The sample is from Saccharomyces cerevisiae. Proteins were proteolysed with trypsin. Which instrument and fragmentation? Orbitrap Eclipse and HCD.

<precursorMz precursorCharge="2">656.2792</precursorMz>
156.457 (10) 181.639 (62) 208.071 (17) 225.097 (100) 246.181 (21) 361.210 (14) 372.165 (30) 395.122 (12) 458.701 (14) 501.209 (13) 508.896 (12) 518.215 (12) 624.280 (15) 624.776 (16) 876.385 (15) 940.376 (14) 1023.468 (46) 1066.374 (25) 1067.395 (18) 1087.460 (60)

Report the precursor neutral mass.
1310.544 Da, which is the difference m/z − 1.00728 multiplied by 2.

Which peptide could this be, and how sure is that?
SHFESM[+15.9949]TDDVK (99%)

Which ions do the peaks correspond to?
{"225.097": "b2", "246.181": "y2", "361.210": "y3", "372.165": "b3", "501.209": "b4", "624.280": "parent-CH4SO++", "624.776": "parent-CH4SO++ 13C", "1066.374": "b9", "1087.460": "y9"}

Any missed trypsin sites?
Missed cleavages: none.

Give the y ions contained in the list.
y2, y3 and y9.

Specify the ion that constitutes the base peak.
m/z 225.097 = b2; the first 2 residues (SH), charge 1+.